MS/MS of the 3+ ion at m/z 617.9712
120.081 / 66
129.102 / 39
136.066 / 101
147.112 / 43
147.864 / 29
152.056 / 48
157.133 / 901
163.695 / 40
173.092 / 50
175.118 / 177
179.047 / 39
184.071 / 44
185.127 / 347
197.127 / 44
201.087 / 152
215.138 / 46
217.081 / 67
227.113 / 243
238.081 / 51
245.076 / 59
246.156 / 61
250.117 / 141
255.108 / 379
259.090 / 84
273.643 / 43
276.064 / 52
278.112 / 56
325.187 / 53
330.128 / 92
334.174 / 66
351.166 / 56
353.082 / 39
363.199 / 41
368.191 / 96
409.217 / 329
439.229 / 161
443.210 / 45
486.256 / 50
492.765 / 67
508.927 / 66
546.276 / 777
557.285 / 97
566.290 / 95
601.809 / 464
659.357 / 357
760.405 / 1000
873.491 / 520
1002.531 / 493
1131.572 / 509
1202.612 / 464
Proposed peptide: ALNS(+79.97)ALAEEITLHYAR 0.99
Modified residues: phosphorylation on S4 | Elemental formula: C78H127N22O28P | Calculated monoisotopic mass: 1850.8928 Da | Source protein: Protein phosphatase 1 regulatory subunit 3F (PPP1R3F, Q6ZSY5) | Position in protein: 544-559 | Neutral mass: 1850.892 Da | Stretches of unproven order: A1-L2, N3-L6
Ions assigned: 157.133 [a2]; 173.092 [internal-AE-CO]; 175.118 [y1]; 185.127 [b2]; 197.127 [internal-IT-H2O]; 201.087 [internal-AE]; 215.138 [internal-IT]; 246.156 [y2]; 259.090 [internal-EE]; 273.643 [y4^2]; 330.128 [internal-AEE]; 353.082 [internal-NS(+79.97)A]; 368.191 [b4-H3PO4]; 409.217 [y3]; 439.229 [b5-H3PO4]; 443.210 [internal-LAEE]; 492.765 [y8-H2O^2]; 546.276 [y4]; 557.285 [y9-H2O^2]; 566.290 [y9^2]; 601.809 [y10^2]; 659.357 [y5]; 760.405 [y6]; 873.491 [y7]; 1002.531 [y8]; 1131.572 [y9]; 1202.612 [y10]

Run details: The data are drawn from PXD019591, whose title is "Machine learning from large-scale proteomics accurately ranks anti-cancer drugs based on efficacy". The specimen is from Homo sapiens. Cleavage enzyme: trypsin. MS instrument: Q Exactive Plus.